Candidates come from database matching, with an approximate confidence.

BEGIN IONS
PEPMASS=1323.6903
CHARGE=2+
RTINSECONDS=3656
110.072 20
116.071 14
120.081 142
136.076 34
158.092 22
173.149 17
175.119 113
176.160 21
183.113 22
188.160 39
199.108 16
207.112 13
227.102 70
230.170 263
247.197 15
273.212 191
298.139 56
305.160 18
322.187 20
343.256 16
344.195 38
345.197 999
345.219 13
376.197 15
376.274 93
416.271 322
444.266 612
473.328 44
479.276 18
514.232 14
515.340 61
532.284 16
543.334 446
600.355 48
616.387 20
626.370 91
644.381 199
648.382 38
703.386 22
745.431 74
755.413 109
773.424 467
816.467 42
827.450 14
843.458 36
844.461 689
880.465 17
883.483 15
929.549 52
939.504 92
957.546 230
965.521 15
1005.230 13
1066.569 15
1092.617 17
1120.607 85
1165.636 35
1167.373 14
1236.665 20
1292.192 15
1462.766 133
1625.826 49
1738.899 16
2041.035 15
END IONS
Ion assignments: 175.119 -> y(1), 322.187 -> y(2), 648.382 -> y(5), 345.197 -> b(1), 444.266 -> b(2), 543.334 -> b(3), 644.381 -> b(4), 773.424 -> b(5), 844.461 -> b(6), 957.546 -> b(7), 1120.607 -> b(8), 158.092 -> y(1)-NH3, 305.160 -> y(2)-NH3, 532.284 -> y(4)-NH3, 965.521 -> y(8)-CH4SO, 1066.569 -> y(9)-CH4SO, 1165.636 -> y(10)-CH4SO, 1236.665 -> y(11)-CH4SO, 1462.766 -> y(13)-CH4SO, 1625.826 -> y(14)-CH4SO, 626.370 -> b(4)-H2O, 755.413 -> b(5)-H2O, 416.271 -> a(2), 515.340 -> a(3), 616.387 -> a(4), 745.431 -> a(5), 816.467 -> a(6), 929.549 -> a(7), 1092.617 -> a(8), 199.108 -> int. PE-CO, 227.102 -> int. PE, 298.139 -> int. PEA, 120.081 -> immonium F, 136.076 -> immonium Y, 230.170 -> tag ion
Hits:
* [TMT6plex]-DVVTEAIYPEAVTM[Oxidation]FSVNLFR	0.99
Modified residues: a TMT 6/10/11-plex tag on the N-terminus and oxidation on M14; Calculated monoisotopic mass: 2645.3614 Da; Mass error: +1.8 ppm; Bonds covered: 11 of 20; Source protein: Serine/threonine-protein phosphatase 2A 56 kDa regulatory subunit (Ppp2r5d, Q7TNL5); Protein's organism: Mus musculus; Observed mass: 2645.366 Da; Order taken from the database: P9-S16, V17-L19

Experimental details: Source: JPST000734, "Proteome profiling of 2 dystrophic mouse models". The sample comes from Mus musculus. Experimental condition: strain: C57BL/6 background; material: tibialis anterior muscle; health: mixed: healthy and Duchenne muscular dystrophy models; time: 16 weeks of age; multiplexed genotypes: wild type, mdx, mdx52 (3 mice each); fraction: IEF fraction 20. For digestion, trypsin was used. For these measurements the instrument was Q Exactive and fragmentation was done by HCD.